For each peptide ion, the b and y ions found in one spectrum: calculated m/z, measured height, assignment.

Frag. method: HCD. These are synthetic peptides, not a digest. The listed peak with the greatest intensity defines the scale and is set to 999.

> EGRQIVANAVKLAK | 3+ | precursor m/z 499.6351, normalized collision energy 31
147.1128	340	y1
187.0713	10	b2
218.1499	110	y2
236.1192	30	b4^2
279.7023	50	y5^2
292.6612	310	b5^2
315.2209	110	y6^2
331.2340	190	y3
342.1954	200	b6^2
343.1725	50	b3
372.2423	200	y7^2
377.7140	110	b7^2
407.7609	240	y8^2
434.7354	120	b8^2
457.2951	90	y9^2
459.3289	290	y4
470.2540	210	b9^2
471.2310	230	b4
519.7881	10	b10^2
558.3973	420	y5
584.3151	999	b5
629.4344	380	y6
640.3777	110	b12^2
675.8962	100	b13^2
683.3835	460	b6
743.4774	509	y7
754.4206	330	b7
814.5145	669	y8
868.4636	80	b8
913.5829	50	y9
939.5007	70	b9
1038.5691	70	b10

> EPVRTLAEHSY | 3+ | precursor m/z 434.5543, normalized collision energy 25
182.0812	60	y1
269.1132	40	y2
303.6295	50	y5^2
406.1721	210	y3
488.7460	390	y8^2
535.2147	120	y4
538.2802	70	y9^2
586.8066	30	y10^2
606.2518	999	y5
719.3359	50	y6
820.3835	20	y7

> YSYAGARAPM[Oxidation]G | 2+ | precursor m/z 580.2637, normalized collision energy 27
223.0747	20	y2
251.1026	410	b2
320.1275	200	y3
373.6843	30	y8^2
391.1646	60	y4
414.1660	200	b3
455.2160	260	y9^2
469.2299	10	b9^2
485.2031	90	b4
498.7320	30	y10^2
542.7477	30	b10^2
547.2657	110	y5
618.3028	130	y6
675.3243	999	y7
746.3614	649	y8
769.3628	50	b7
840.3999	90	b8
909.4247	350	y9
996.4567	170	y10

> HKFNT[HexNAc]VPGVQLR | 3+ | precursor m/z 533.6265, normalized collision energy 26
175.1190	20	y1
266.1612	340	b2
335.2057	260	y6^2
413.2296	70	b3
416.2616	20	y3
527.2725	40	b4
572.3515	30	y5
669.4042	999	y6
768.4727	50	y7

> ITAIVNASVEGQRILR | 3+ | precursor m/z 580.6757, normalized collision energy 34
175.1190	290	y1
215.1390	280	b2
286.1761	170	b3
288.2030	20	y2
371.7378	90	y6^2
399.2602	30	b4
401.2871	20	y3
485.7932	20	y8^2
529.3093	90	y9^2
564.8278	270	y10^2
621.8493	529	y11^2
671.3835	949	y12^2
727.9255	659	y13^2
742.4683	40	y6
763.4441	999	y14^2
813.9680	529	y15^2
1057.6113	20	y9
1242.6913	20	y11

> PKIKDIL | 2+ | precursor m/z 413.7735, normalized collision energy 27
132.1019	789	y1
226.1550	470	b2
245.1860	150	y2
291.6841	220	b5^2
339.2391	180	b3
348.2262	999	b6^2
360.2129	20	y3
365.2471	170	y6^2
488.3079	350	y4
582.3610	390	b5
601.3920	889	y5
695.4450	509	b6
729.4869	849	y6

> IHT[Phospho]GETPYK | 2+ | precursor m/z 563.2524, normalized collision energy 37
147.1128	400	y1
251.1503	999	b2
310.1761	240	y2
360.1416	10	b6^2
407.2289	779	y3
432.1643	40	b3
490.1997	50	b8^2
506.7104	589	y8^2
508.2766	260	y4
618.2283	60	b5
637.3192	20	y5
694.3406	330	y6
719.2760	110	b6
875.3546	40	y7
979.3921	10	b8
1012.4136	20	y8

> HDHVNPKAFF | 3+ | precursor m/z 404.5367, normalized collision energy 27
166.0863	999	y1
195.5797	159	b3^2
245.1139	159	b4^2
253.0931	375	b2
302.1353	818	b5^2
305.1734	159	y5^2
313.1547	148	y2
350.6617	57	b6^2
384.1918	79	y3
390.1520	931	b3
414.7092	193	b7^2
450.2278	511	b8^2
489.2205	318	b4
512.2867	114	y4
523.7620	227	b9^2
537.7720	45	y9^2
603.2634	363	b5
609.3395	681	y5
700.3162	34	b6
723.3824	148	y6
828.4111	34	b7

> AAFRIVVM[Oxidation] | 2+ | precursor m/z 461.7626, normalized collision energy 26
143.0815	130	b2
166.0532	919	y1
265.1216	509	y2
329.7054	50	b6^2
364.1901	30	y3
379.2396	20	b7^2
390.7255	30	y6^2
426.2440	40	y7^2
446.2510	60	b4
477.2741	20	y4
559.3351	110	b5
633.3752	90	y5
658.4035	709	b6
757.4719	999	b7
780.4437	440	y6
851.4808	70	y7

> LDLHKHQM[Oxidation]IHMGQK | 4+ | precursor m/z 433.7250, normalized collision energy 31
147.1128	519	y1
229.1183	340	b2
232.1203	30	y4^2
240.1343	120	b4^2
275.1714	60	y2
300.6497	90	y5^2
332.1928	220	y3
372.7112	60	b6^2
375.8479	50	y9^3
418.5462	30	y10^3
463.2333	390	y4
464.2325	659	y11^3
501.9272	470	y12^3
510.2582	110	b8^2
529.2624	90	b13^3
540.2695	999	y13^3
563.2682	430	y9^2
566.8002	30	b9^2
600.2922	290	y5
627.3157	340	y10^2
635.3297	80	b10^2
695.8452	160	y11^2
713.3763	120	y6
729.3607	30	b12^2
860.4117	70	y7
1125.5292	50	y9